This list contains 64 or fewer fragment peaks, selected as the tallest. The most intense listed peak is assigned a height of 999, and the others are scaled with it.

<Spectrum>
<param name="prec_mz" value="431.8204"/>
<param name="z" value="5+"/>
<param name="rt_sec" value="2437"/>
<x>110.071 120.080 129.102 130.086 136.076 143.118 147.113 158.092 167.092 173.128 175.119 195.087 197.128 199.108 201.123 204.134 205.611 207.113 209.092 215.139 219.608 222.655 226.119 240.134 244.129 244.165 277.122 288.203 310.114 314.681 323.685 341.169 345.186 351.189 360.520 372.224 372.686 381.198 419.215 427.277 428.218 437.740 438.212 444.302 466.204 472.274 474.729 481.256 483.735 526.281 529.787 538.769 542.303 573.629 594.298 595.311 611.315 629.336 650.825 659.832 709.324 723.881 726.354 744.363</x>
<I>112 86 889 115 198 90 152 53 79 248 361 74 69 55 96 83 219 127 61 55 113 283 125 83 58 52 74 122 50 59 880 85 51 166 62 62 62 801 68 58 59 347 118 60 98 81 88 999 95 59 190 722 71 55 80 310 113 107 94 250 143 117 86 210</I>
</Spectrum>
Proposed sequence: DKGHDGVKELDSLN[Deamidated]SDRLR (confidence 98%)
Mods: deamidation on N14
Formula: C88H147N29O34
Monoisotopic mass: 2154.0665 Da
Cleavages seen: 14 of 18
Protein's organism: Homo sapiens
Residues the ladder does not order: D1-K2, G3-H4, G6-V7, S15-D16
Matched peaks: 110.071 [imm(H)], 158.092 [y1-NH3], 167.092 [GH-CO internal], 173.128 [SL-CO internal], 175.119 [y1], 195.087 [GH internal], 201.123 [SL internal], 219.608 [b4^2], 222.655 [y3^2], 226.119 [b2-H2O], 244.129 [b2], 277.122 [b5^2], 288.203 [y2], 310.114 [GHD internal], 314.681 [y5-H2O^2], 323.685 [y5^2], 360.520 [b10^3], 372.686 [y6-NH3^2], 381.198 [y6^2], 419.215 [b8^2], 427.277 [y3-NH3], 428.218 [precursor-H2O^5], 437.740 [y7^2], 438.212 [b4], 444.302 [y3], 474.729 [b9-H2O^2], 481.256 [y8^2], 483.735 [b9^2], 538.769 [y9^2], 542.303 [y4-NH3], 595.311 [y10^2], 629.336 [y5-NH3], 650.825 [y11-H2O^2], 659.832 [y11^2], 709.324 [b7], 723.881 [y12^2], 744.363 [y6-NH3]

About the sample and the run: Source species: Homo sapiens. Sample details: clinical group: histologically normal; time: adult; material: frontal cortex; extract: basic reversed-phase peptide fractionation; method: basic reversed-phase fractionation, LTQ Orbitrap Elite; fraction: 08. Proteolysis: trypsin. Fragmentation: HCD.